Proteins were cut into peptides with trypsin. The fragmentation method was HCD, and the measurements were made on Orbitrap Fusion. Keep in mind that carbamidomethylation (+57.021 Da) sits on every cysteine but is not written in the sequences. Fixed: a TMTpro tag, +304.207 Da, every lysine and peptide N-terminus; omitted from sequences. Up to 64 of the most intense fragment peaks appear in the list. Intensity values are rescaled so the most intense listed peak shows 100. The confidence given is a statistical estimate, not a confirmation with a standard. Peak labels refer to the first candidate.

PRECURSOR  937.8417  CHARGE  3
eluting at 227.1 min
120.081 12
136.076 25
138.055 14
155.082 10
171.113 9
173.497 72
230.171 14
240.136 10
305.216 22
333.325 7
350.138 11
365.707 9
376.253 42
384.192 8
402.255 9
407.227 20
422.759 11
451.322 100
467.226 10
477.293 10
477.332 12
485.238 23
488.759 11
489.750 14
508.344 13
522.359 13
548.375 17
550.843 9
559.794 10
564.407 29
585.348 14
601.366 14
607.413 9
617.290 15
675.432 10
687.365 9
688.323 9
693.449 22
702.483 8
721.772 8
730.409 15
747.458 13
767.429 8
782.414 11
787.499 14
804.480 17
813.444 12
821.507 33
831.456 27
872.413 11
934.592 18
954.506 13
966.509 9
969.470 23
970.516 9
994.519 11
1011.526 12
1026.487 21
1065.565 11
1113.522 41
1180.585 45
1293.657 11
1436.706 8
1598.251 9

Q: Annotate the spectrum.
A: 451.32 -> y1 +K | 564.41 -> y2 +I | 693.45 -> y3 +E | 821.51 -> y4 +Q | 934.59 -> y5 +I | 376.25 -> b1 +A | 601.37 -> b3 +PQ | 730.41 -> b4 +E | 831.46 -> b5 +T | 994.52 -> b6 +Y | 1065.57 -> b7 +A | 1180.59 -> b8 +D | 675.43 -> y3-H2O | 804.48 -> y4-NH3 | 402.26 -> y4-H2O++ | 813.44 -> b5-H2O | 171.11 -> int IG | 350.14 -> int YAD | 136.08 -> imm. Y | 305.22 -> whole tag

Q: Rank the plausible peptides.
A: APQETYADIGGLDNQIQEIK (confidence 99%)

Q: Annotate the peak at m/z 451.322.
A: m/z 451.322 is y1: the last residue (K), charge 1+.

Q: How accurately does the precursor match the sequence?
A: From the calculated m/z, 937.8389, an error of +3.0 ppm follows.

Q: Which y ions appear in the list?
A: y1, y2, y3, y4 and y5.

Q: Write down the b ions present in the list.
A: b1, b3, b4, b5, b6, b7 and b8.